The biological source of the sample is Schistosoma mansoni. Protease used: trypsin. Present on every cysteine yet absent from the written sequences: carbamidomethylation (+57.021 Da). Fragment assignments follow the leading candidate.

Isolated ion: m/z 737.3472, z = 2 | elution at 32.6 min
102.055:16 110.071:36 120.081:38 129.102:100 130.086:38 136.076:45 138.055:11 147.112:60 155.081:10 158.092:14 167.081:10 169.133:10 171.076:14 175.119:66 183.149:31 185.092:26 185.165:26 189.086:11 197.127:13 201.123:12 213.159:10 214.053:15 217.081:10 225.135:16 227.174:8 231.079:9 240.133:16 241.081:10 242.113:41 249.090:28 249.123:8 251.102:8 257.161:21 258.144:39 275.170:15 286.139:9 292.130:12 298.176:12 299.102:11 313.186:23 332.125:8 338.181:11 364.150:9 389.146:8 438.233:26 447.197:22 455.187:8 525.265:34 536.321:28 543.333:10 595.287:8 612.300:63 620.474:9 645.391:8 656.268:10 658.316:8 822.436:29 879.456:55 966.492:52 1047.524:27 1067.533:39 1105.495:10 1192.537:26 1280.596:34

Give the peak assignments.
y1 +K = 147.112; y2 +Q = 275.170; y3 +Y = 438.233; y4 +S = 525.265; y5 +S = 612.300; y7 +PI = 822.436; y8 +G = 879.456; y9 +S = 966.492; y10 +T = 1067.533; y12^2 +TM[+15.9949] = 658.316; y1-18 = 129.102; y1-17 = 130.086; y2-18 = 257.161; y2-17 = 258.144; b3-18 = 242.113; b4-18 = 389.146; int PIS = 298.176; immonium Y = 136.076

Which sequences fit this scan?
1. ASTM[+15.9949]TSGPISSYQK [0.99]

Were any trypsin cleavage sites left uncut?
No missed sites.

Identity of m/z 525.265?
m/z 525.265 is assigned as y4, that is, the last 4 residues (SYQK), charge 1+.

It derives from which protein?
Acetyltransferase component of pyruvate dehydrogenase complex (A0A5K4EZ50), residues 246 to 259 (other genes whose proteins hold it: 1).

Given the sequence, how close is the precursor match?
With a calculated m/z of 737.3481, the error comes to -1.3 ppm.